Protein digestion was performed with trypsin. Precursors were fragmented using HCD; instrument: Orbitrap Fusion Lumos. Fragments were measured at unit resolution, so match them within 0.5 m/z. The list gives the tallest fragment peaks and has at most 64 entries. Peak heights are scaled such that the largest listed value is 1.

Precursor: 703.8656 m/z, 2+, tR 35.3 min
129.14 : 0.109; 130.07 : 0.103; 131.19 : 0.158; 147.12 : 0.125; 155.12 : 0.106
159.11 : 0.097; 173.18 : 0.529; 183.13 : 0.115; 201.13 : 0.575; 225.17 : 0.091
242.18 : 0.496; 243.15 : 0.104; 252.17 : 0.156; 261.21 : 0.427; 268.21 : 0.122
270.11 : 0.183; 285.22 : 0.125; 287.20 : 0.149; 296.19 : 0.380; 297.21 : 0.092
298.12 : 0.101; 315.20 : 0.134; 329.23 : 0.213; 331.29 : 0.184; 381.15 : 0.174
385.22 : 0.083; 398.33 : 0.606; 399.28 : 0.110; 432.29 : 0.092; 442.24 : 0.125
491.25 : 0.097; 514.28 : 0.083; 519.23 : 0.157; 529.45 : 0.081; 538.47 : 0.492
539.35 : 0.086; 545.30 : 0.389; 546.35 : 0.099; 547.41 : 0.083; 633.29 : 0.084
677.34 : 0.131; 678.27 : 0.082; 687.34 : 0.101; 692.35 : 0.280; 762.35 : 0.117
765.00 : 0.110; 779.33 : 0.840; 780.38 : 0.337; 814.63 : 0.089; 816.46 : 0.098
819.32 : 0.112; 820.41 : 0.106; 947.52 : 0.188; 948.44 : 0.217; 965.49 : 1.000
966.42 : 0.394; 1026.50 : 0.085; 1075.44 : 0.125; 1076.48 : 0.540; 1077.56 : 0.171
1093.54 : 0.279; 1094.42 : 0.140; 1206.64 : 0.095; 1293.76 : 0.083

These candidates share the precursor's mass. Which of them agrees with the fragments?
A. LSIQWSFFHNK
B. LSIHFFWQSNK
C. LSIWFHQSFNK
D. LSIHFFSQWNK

LSIQWSFFHNK, candidate A.

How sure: 99%
Interpreted peaks:
- 147.12: y1
- 261.21: y2
- 398.33: y3
- 545.30: y4
- 692.35: y5
- 779.33: y6
- 965.49: y7
- 1093.54: y8
- 1206.64: y9
- 1293.76: y10
- 201.13: b2
- 442.24: b4
- 129.14: y1-H2O
- 762.35: y6-NH3
- 948.44: y7-NH3
- 1076.48: y8-NH3
- 538.47: y8-H2O^2
- 183.13: b2-H2O
- 296.19: b3-H2O
- 173.18: a2
- 159.11: W immonium
- 399.28: y3 iso1
- 546.35: y4 iso1
- 780.38: y6 iso1
- 966.42: y7 iso1
- 1077.56: y8-NH3 iso1
- 1094.42: y8 iso1